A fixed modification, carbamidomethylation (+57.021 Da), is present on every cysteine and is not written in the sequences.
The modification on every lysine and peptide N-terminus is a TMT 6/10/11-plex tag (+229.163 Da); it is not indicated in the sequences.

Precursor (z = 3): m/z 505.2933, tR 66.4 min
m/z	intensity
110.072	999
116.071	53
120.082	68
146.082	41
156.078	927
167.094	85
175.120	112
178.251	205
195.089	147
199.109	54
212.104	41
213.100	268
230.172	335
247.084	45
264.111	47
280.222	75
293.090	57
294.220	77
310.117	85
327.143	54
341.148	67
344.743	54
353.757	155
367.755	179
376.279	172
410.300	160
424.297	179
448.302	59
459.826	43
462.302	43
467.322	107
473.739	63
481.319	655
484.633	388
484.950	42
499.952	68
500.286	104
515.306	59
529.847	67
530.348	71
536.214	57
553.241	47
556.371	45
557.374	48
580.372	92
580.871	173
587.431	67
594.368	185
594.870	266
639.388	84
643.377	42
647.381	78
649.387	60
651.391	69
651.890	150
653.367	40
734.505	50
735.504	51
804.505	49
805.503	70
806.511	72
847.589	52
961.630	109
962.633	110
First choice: KFINPENGH, 0.99
Modified residues: only the fixed ones | Error: +8.3 ppm | Explained intensity: 61% | Cleavages seen: 8 of 8 | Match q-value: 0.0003 | Taxon: Desulfitobacterium hafniense | Precursor neutral mass: 1512.858 Da | Peptide ends: one end was not made by the enzyme
Annotated peaks: 110.072 = imm H, 156.078 = y(1), 481.319 = b(4)++, 230.172 = intact tag, 213.100 = y(2), 594.870 = b(6)++ iso1, 594.368 = b(6)++, 424.297 = b(3)++, 367.755 = b(2)++, 195.089 = y(2)-H2O, 962.633 = b(4) iso1, 961.630 = b(4), 310.117 = y(3)-NH3, 294.220 = b(1)++, 530.348 = b(5)++ iso1, 651.391 = b(7)++, 120.082 = imm F, 529.847 = b(5)++, 587.431 = b(1), 341.148 = int. NPE, 536.214 = y(5)-NH3, 327.143 = y(3), 847.589 = b(3), 734.505 = b(2), 553.241 = y(5), 212.104 = int. NP

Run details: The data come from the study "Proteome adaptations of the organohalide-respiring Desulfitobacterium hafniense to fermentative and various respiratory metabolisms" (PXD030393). The specimen is from Desulfitobacterium hafniense DCB-2. Proteolysis was carried out with trypsin. Setup: Orbitrap Fusion Lumos, HCD.